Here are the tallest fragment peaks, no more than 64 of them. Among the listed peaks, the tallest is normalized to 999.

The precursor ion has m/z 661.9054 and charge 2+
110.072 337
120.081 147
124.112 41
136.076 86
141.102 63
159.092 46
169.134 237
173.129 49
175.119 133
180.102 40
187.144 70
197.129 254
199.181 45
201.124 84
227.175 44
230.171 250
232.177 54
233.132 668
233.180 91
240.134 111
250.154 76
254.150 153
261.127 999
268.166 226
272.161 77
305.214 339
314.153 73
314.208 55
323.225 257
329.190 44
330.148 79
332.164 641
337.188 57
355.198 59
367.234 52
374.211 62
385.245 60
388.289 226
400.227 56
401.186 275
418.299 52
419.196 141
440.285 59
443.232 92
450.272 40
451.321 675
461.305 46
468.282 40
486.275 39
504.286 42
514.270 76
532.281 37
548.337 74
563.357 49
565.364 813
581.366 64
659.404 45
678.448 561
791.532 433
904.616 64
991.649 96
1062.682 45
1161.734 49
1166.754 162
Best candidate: M[+15.9949]LASILINK[+304.2071]
Estimated probability: 0.99
Mods: oxidation on M1 and a TMTpro tag on K9
Chemical formula: C53[13C]7H108N12[15N]2O16S
Explained intensity: 69%
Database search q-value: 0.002
Organism: Homo sapiens
Stretches of unproven order: M1-L2
Annotated peaks:
m/z 261.127: b2
m/z 565.364: y2
m/z 451.321: y1
m/z 233.132: a2
m/z 332.164: b3
m/z 678.448: y3
m/z 791.532: y4
m/z 305.214: whole tag
m/z 401.186: b4-H2O
m/z 197.129: b2-CH4SO
m/z 268.166: b3-CH4SO
m/z 254.150: internal-LAS-H2O
m/z 419.196: b4
m/z 991.649: y6
m/z 201.124: internal-SI
m/z 272.161: internal-LAS
m/z 514.270: b5-H2O
m/z 548.337: y2-NH3
m/z 314.153: b3-H2O
m/z 581.366: b6-CH4SO
m/z 904.616: y5
m/z 385.245: internal-LASI
m/z 355.198: b4-CH4SO
m/z 314.208: internal-SIL
m/z 173.129: internal-SI-CO
m/z 1062.682: y7
m/z 199.181: internal-IL-CO
m/z 227.175: internal-IL
m/z 504.286: a5
m/z 468.282: b5-CH4SO
m/z 532.281: b5

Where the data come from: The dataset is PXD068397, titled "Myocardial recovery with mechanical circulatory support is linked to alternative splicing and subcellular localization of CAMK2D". Source organism: Homo sapiens. Enzyme used for proteolysis: trypsin. MS instrument: Q Exactive HF-X. The peak lists were processed by MaxQuant, which moves fragments of known charge to their 1+ m/z.